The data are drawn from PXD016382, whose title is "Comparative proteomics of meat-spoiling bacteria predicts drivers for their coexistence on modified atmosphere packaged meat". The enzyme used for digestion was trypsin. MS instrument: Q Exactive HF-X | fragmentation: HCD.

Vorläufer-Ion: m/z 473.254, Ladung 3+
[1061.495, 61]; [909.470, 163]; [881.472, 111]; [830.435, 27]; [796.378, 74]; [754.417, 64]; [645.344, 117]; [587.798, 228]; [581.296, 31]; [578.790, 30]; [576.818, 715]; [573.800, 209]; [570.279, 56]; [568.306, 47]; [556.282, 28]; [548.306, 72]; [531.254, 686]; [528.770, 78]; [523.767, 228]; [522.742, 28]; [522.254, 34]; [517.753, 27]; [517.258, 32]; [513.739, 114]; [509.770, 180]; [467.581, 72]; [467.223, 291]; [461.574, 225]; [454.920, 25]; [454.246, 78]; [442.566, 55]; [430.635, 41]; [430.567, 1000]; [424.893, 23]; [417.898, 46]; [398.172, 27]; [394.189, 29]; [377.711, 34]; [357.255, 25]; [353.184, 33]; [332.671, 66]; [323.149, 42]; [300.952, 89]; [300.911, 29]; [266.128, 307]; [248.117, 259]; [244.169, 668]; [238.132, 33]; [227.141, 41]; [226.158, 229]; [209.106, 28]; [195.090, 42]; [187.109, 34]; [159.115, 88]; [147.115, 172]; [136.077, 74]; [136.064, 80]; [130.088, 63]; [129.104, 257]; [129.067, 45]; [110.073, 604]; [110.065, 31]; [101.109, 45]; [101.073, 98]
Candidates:
1) GAHGANRPGENLPK (confidence 99%)
Bond coverage: 9 of 13 | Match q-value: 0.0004 | Termini: one end was not made by the enzyme | Residues whose order the peaks leave open: N6-R7, P8-N11
Fragment ions: {"a2": 101.073, "immonium K": 101.109, "immonium H": 110.073, "b2": 129.067, "y1-H2O": 129.104, "y1-NH3": 130.088, "y1": 147.115, "int(HG)": 195.090, "int(AH)": 209.106, "y2-H2O": 226.158, "y2-NH3": 227.141, "a3": 238.132, "y2": 244.169, "b3-H2O": 248.117, "b3": 266.128, "b4": 323.149, "b7^2": 332.671, "y3": 357.255, "y7^2": 377.711, "b5": 394.189, "int(PGEN)": 398.172, "y12^3": 430.567, "y13^3": 454.246, "prec-NH3^3": 467.581, "b11-H2O^2": 522.254, "b11-NH3^2": 522.742, "b11^2": 531.254, "y10^2": 548.306, "y11-NH3^2": 568.306, "y11^2": 576.818, "b12-H2O^2": 578.790, "b12^2": 587.798, "y12^2": 645.344, "y7": 754.417, "b11": 1061.495}